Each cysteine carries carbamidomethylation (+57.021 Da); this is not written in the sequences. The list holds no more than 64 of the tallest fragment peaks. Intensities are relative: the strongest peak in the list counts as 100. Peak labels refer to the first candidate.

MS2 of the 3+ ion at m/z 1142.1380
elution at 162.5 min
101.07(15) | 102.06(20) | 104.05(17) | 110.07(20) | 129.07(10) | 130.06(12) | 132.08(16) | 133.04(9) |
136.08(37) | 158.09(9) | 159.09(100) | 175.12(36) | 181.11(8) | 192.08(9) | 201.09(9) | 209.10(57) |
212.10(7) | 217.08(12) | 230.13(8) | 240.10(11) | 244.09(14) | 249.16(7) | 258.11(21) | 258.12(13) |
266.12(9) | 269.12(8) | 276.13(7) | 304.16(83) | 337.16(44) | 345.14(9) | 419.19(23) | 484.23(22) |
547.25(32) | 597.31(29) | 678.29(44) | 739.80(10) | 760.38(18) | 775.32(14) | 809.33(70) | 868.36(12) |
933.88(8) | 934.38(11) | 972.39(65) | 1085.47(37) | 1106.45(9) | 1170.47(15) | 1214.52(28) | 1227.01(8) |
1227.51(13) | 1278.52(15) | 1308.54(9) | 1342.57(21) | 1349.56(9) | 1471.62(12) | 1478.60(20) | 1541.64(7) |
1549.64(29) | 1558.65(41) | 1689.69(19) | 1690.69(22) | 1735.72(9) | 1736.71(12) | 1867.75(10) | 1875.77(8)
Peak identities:
* 175.12 = y1+
* 304.16 = y2+
* 419.19 = y3+
* 547.25 = y4+
* 678.29 = y5+
* 809.33 = y6+
* 972.39 = y7+
* 1085.47 = y8+
* 1214.52 = y9+
* 1342.57 = y10+
* 1471.62 = y11+
* 1558.65 = y12+
* 1689.69 = y13+
* 1875.77 = y14+
* 209.10 = b2+
* 337.16 = b3+
* 484.23 = b4+
* 597.31 = b5+
* 760.38 = b6+
* 1278.52 = b10+
* 1349.56 = b11+
* 1478.60 = b12+
* 739.80 = b12++
* 1549.64 = b13+
* 775.32 = b13++
* 1735.72 = b14+
* 868.36 = b14++
* 933.88 = b15++
* 1170.47 = b19++
* 1227.01 = b20++
* 1308.54 = b21++
* 158.09 = y1-NH3+
* 181.11 = a2+
* 201.09 = int(EA)
* 217.08 = int(SE)
* 230.13 = int(AW-CO)
* 240.10 = int(EQ-H2O)
* 244.09 = int(NE)
* 258.11 = int(EQ)
* 258.12 = int(AW)
* 266.12 = int(HQ)
* 276.13 = int(QF)
* 345.14 = int(SEQ)
* 101.07 = imm(Q)
* 102.06 = imm(E)
* 104.05 = imm(M)
* 110.07 = imm(H)
* 133.04 = imm(C(cam))
* 136.08 = imm(Y)
* 159.09 = imm(W)
* 934.38 = b15++ isotope
* 1227.51 = b20++ isotope
* 1690.69 = y13+ isotope
* 1736.71 = b14+ isotope
First choice: AHQFLYDCNEAEAWMSEQELYMMQDER
Conf.: 99%
Next best: none close
Modifications: only the fixed ones | Calculated monoisotopic mass: 3423.3941 Da | Error: -0.6 ppm | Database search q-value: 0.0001 | Residues whose order the peaks leave open: A1-H2, D7-E10

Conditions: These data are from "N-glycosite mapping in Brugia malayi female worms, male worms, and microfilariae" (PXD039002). Material from Brugia malayi was analysed. Sample details: material: whole worms; time: adult male; treatment: PNGase F deglycosylation in 18O water; extract: total tryptic peptides (no enrichment). Digestion protease: trypsin. What were the spectra measured on? Q Exactive.